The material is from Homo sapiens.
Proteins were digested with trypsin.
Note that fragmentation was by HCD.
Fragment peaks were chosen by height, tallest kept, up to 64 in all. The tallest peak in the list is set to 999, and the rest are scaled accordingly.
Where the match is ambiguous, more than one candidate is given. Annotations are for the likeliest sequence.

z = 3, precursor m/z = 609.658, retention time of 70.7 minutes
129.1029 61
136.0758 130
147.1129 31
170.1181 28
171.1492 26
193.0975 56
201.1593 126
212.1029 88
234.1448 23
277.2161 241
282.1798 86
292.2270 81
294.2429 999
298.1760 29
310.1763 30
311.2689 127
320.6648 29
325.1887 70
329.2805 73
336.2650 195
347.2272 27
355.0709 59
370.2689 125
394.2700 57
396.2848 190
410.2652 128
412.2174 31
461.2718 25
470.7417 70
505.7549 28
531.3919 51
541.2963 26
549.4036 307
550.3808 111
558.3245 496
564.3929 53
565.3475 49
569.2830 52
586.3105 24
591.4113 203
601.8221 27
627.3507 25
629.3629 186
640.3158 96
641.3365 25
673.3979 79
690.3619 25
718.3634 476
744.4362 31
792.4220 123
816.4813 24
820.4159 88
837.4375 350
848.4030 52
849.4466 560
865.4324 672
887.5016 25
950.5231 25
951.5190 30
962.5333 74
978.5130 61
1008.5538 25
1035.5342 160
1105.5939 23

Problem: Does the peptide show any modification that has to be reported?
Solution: Yes. On the peptide: carbamylation on the N-terminus.

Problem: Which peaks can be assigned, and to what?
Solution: 129.1029 = y1-H2O, 136.0758 = imm(Y), 147.1129 = y1, 234.1448 = y2, 325.1887 = internal PNL, 347.2272 = y3, 412.2174 = internal PNLS, 461.2718 = y4, 541.2963 = y5-NH3, 558.3245 = y5, 586.3105 = b5-H2O, 629.3629 = y6, 718.3634 = b7, 792.4220 = y7, 837.4375 = a8, 848.4030 = b8-NH3, 849.4466 = y8, 865.4324 = b8, 950.5231 = a9, 951.5190 = a9 13C, 962.5333 = y9, 978.5130 = b9, 1035.5342 = b10

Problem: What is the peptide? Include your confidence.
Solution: (+43.01)-RFLGSGGFIGYAPNLSK
Confidence: high

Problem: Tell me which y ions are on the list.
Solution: y1, y2, y3, y4, y5, y6, y7, y8 and y9.

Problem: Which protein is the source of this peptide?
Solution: Procollagen-lysine,2-oxoglutarate 5-dioxygenase 1 (PLOD1, Q02809), residues 150 to 166.

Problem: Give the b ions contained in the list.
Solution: b7, b8, b9 and b10.

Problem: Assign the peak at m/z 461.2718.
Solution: m/z 461.2718 is due to y4, that is, the last 4 residues (NLSK), charge 1+.